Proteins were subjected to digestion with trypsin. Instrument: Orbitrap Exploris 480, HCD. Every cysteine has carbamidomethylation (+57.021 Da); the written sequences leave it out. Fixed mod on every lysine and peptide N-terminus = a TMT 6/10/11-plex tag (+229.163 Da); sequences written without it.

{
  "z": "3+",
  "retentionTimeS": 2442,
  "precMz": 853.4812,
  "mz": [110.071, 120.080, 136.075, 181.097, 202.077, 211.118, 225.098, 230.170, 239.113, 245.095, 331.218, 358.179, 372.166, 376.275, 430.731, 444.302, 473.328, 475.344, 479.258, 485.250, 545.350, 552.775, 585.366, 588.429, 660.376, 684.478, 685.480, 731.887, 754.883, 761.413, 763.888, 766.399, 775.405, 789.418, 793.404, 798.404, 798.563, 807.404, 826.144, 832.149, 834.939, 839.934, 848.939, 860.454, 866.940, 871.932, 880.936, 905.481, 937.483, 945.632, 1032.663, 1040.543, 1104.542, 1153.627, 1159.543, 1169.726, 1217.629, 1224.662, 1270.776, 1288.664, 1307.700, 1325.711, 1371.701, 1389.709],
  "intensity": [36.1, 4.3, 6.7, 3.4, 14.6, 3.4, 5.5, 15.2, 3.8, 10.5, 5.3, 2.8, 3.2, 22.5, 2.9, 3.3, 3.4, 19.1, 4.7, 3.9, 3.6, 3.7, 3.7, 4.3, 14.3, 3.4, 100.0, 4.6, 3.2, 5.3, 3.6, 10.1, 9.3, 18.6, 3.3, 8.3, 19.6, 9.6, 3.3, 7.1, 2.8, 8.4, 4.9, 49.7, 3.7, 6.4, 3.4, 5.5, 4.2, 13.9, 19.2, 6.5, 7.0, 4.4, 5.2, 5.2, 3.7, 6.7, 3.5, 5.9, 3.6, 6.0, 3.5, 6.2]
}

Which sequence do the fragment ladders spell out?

The precursor ion at m/z 853.4812 carries charge 3+, so its neutral mass is 2557.422 Da.

y series | from C-terminus | start H2O + H+ (19.018):
y1 376.275: +357.257 = K(+229.16)
y2 475.344: +99.069 = V
y3 588.429: +113.085 = L/I
y4 685.480: +97.051 = P
y5 798.563: +113.083 = L/I
y6 945.632: +147.069 = F
y7 1032.663: +87.031 = S
y8 1169.726: +137.063 = H
y9 1270.776: +101.050 = T
Gap between the last y ion and the whole peptide (MH+): 1287.65 = a gap, left open

The b-ion series, read from the N-terminus, with a start of 1.007 (one proton):
b1 331.218: +330.211 = T with the terminal +229.16
b2 444.302: +113.084 = L/I
b3 545.350: +101.048 = T
b4 660.376: +115.026 = D
b5 789.418: +129.042 = E
b6 860.454: +71.036 = A
b8 1104.542: +244.088 = maybe D + E, or M(+15.99) + P; order not shown
b9 1217.629: +113.087 = L/I
b10 1288.664: +71.035 = A
b11 1389.709: +101.045 = T

Putting the steps together: TLTDEA[gap 244.088]LATHSFLPLVK. This is not a full sequence. Any L could be I.

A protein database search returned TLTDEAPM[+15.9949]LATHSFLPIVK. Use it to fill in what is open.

244.088: PM[+15.9949], 244.088 by calculation
Its calculated mass is 2557.423 Da, and the precursor gives 2557.422.

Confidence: 0.99
Annotated peaks: 685.480 = y4, 860.454 = b6, 110.071 = H immonium, 376.275 = y1, 798.563 = y5, 1032.663 = y7, 475.344 = y2, 789.418 = b5, 230.170 = tag ion, 660.376 = b4, 945.632 = y6, 245.095 = internal PM[+15.9949], 807.404 = b13 2+, 798.404 = b13-H2O 2+, 832.149 = precursor-CH4SO 3+, 1104.542 = b8, 1224.662 = b10-CH4SO, 1040.543 = b8-CH4SO, 871.932 = b14-H2O 2+, 1389.709 = b11, 1325.711 = b11-CH4SO, 1288.664 = b10, 225.098 = internal HS, 331.218 = b1, 1169.726 = y8, 1153.627 = b9-CH4SO, 588.429 = y3, 120.080 = F immonium, 937.483 = b15 2+, 485.250 = internal HSFL, 239.113 = internal TH, 1217.629 = b9, 585.366 = y8 2+, 763.888 = b12 2+, 545.350 = b3, 1270.776 = y9, 1371.701 = b11-H2O, 880.936 = b14 2+, 211.118 = internal TH-CO, 444.302 = b2, 372.166 = internal HSF, 754.883 = b12-H2O 2+, 358.179 = internal PM[+15.9949]L